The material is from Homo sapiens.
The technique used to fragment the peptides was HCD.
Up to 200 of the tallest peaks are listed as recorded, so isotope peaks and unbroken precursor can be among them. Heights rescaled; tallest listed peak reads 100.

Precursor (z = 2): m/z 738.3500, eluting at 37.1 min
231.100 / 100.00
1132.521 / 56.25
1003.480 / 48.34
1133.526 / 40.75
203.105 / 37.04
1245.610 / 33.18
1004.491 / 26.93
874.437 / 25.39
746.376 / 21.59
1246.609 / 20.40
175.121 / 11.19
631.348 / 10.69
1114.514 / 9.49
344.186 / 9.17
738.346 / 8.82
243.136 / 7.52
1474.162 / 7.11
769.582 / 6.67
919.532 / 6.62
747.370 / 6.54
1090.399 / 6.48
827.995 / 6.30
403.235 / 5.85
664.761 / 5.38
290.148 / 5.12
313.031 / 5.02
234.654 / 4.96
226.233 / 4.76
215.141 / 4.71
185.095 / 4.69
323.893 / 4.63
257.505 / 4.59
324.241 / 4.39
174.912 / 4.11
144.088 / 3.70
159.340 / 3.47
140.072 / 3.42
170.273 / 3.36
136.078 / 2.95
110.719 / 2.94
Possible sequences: {"TEIEEQDDILDR": "99%"}
Mods: none | Precursor error: +4.5 ppm | Backbone bonds with an ion: 9 of 11 | Protein: Synaptosomal-associated protein 29 (SNAP29, O95721) | Protein positions: 225-236 | Order taken from the database: T1-E2, D8-I9
What each peak is: y1 at 175.121, a2 at 203.105, int. EI-CO at 215.141, b2 at 231.100, int. EI at 243.136, y2 at 290.148, b3 at 344.186, y3 at 403.235, y5 at 631.348, y6 at 746.376, y7 at 874.437, y8 at 1003.480, y8+i at 1004.491, y9-H2O at 1114.514, y9 at 1132.521, y9+i at 1133.526, y10 at 1245.610, y10+i at 1246.609